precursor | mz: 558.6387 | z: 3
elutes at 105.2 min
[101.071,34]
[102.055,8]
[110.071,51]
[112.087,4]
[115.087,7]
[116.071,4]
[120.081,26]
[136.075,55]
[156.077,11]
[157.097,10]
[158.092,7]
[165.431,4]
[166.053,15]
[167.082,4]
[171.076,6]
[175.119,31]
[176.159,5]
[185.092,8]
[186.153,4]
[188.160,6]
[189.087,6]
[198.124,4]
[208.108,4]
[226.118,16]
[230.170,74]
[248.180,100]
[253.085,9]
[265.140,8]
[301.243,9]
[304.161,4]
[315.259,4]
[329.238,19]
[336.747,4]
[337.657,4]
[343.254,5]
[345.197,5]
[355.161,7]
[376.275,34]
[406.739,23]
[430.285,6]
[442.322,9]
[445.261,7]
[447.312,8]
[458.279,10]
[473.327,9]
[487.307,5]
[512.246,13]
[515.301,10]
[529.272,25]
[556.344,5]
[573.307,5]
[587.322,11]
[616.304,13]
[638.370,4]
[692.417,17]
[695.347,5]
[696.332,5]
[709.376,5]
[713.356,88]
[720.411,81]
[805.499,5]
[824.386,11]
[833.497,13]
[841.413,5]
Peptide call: (+229.16)-VLDYIQPSPQER (99%)
Mods: a TMT 6/10/11-plex tag on the N-terminus | Elemental formula: C72[13C]4H121N18[15N]O23 | Calculated monoisotopic mass: 1672.8987 Da | Precursor error: -2.7 ppm | Share of listed intensity explained: 54% | Bonds covered: 9 of 11 | Protein match: RNA binding motif protein 6 (Rbm6, S4R1W5) | Location: 292-303 | Observed mass: 1672.894 Da | Order not shown by the fragments: D3-Y4, P9-Q10
Assignments:
  713.356 y6
  720.411 b4
  230.170 tag ion
  136.075 imm. Y
  101.071 imm. Q
  175.119 y1
  529.272 y4
  329.238 b1
  692.417 a4
  833.497 b5
  616.304 y5
  512.246 y4-NH3
  824.386 y7-NH3
  442.322 b2
  301.243 a1
  265.140 y4²⁺
  102.055 imm. E
  158.092 y1-NH3
  355.161 int PQE
  841.413 y7
  805.499 a5
  695.347 y6-H2O
  696.332 y6-NH3
  304.161 y2
  112.087 imm. R-NH3

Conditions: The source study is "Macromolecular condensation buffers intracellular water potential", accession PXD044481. Material from Mus musculus was analysed. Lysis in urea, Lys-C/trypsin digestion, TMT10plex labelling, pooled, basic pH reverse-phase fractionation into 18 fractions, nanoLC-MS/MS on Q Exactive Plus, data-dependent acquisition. The sample: material: primary lung fibroblasts; tmt channels: control, hypoosmotic, hyperosmotic, low temperature, high temperature (duplicates) mixed in one run. The digest was prepared with trypsin. Fragmentation was done with HCD.